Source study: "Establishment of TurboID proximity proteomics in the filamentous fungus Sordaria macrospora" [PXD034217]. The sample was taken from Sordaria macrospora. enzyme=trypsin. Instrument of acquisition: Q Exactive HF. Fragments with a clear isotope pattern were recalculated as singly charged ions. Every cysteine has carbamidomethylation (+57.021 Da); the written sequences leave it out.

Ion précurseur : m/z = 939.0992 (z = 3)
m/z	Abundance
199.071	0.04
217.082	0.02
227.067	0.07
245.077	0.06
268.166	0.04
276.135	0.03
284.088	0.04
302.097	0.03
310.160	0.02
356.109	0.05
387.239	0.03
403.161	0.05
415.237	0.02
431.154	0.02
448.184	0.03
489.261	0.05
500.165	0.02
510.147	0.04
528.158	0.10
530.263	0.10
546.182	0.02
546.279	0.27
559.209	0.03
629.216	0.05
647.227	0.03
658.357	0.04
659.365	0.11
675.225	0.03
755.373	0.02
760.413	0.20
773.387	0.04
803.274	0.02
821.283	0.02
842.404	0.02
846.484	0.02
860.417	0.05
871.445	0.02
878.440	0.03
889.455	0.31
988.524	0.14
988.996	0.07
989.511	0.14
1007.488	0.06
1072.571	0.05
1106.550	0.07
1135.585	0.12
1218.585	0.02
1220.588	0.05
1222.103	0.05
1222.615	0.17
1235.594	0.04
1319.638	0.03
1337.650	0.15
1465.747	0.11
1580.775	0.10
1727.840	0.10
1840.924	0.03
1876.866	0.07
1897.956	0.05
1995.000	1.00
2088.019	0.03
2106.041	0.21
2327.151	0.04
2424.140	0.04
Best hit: EDEN(+0.98)GFQPGLFDKDSFVETLGGWAR [98%]
Monoisotopic mass: 2814.2773 Da | Precursor mass error: -0.5 ppm | Backbone bonds with an ion: 17 of 24 | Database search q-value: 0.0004 | Taxon: Sordaria macrospora | Measured neutral mass: 2814.276 Da
Fragment annotation: 489.261 y4 | 546.279 y5 | 659.365 y6 | 760.413 y7 | 889.455 y8 | 988.524 y9 | 1135.585 y10 | 1222.615 y11 | 1337.650 y12 | 1465.747 y13 | 1580.775 y14 | 1727.840 y15 | 1840.924 y16 | 1897.956 y17 | 1995.000 y18 | 2327.151 y21 | 245.077 b2 | 871.445 y8-H2O | 1319.638 y12-H2O | 988.996 y18-H2O++ | 2106.041 y19-NH3 | 227.067 b2-H2O | 356.109 b3-H2O | 528.158 b5-H2O | 675.225 b6-H2O | 217.082 a2 | 268.166 internal PGL | 276.135 internal FQ | 284.088 internal EN(+0.98)G-H2O | 302.097 internal EN(+0.98)G | 415.237 internal PGLF | 448.184 internal N(+0.98)GFQ | 530.263 internal PGLFD | 658.357 internal PGLFDK